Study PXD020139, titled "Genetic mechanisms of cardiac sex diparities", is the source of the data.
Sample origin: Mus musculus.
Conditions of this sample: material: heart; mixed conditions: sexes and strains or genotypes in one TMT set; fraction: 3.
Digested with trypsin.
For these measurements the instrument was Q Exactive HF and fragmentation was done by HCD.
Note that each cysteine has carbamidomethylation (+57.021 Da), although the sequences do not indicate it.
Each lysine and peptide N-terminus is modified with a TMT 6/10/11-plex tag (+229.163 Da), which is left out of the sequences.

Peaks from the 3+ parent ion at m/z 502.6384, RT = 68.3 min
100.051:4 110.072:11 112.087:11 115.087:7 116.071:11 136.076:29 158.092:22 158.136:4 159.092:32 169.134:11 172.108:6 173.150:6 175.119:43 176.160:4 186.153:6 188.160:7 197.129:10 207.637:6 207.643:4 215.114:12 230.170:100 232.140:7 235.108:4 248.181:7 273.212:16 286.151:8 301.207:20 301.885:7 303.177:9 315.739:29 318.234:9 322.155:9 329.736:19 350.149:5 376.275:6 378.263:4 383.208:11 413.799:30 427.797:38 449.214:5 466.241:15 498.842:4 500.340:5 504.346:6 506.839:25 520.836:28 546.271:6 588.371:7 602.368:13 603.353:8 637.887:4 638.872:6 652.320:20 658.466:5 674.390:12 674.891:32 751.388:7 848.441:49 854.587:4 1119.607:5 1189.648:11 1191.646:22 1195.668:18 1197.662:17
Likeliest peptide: AKPVWYAGR
Probability correct: 99%
Mods: only the fixed ones | Calculated monoisotopic mass: 1504.8920 Da | Error: +0.9 ppm | Intensity explained: 64% | Protein's organism: Mus musculus
Peak identities:
mz,ion
112.087,Imm-R-NH3
136.076,Imm-Y
158.092,y1-NH3
159.092,Imm-W
169.134,int PV-CO
175.119,y1
197.129,int PV
215.114,y2-NH3
230.170,tag ion
232.140,y2
235.108,int YA
273.212,a1
286.151,y3-NH3
301.207,b1
303.177,y3
322.155,int WY-CO
329.736,b2++
350.149,int WY
378.263,b3++
383.208,int PVW
427.797,b4++
449.214,y4-NH3
466.241,y4
520.836,b5++
546.271,int PVWY
602.368,b6++
603.353,y8++
637.887,b7++
652.320,y5
658.466,b2
751.388,y6
848.441,y7
854.587,b4